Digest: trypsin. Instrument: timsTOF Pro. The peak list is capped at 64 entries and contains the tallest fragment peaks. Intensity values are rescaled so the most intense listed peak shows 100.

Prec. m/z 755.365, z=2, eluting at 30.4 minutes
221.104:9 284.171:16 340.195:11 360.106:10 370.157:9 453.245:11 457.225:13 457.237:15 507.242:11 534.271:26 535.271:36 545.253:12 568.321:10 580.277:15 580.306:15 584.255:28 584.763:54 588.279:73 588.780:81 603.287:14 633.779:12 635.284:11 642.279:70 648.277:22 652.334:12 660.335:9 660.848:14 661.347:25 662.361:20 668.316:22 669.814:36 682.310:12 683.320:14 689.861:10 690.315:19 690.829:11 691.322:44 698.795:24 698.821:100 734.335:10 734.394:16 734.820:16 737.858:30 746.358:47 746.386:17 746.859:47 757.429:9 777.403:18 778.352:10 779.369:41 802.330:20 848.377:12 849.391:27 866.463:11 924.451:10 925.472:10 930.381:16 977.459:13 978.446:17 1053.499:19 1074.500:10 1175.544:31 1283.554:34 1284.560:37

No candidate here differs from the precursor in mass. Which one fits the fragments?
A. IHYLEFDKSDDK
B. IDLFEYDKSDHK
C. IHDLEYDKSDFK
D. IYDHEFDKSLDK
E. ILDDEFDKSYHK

Option E.

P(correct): 99%
Interpreted peaks: 284.171 [y2], 534.271 [y4], 662.361 [y5], 924.451 [y7], 1053.499 [y8], 584.763 [y9^2+], 1283.554 [y10], 642.279 [y10^2+], 698.821 [y11^2+], 457.225 [b4], 682.310 [b11^2+], 690.315 [y11-17^2+], 746.358 [parent-18^2+], 746.859 [parent-17^2+], 1284.560 [y10 M+1]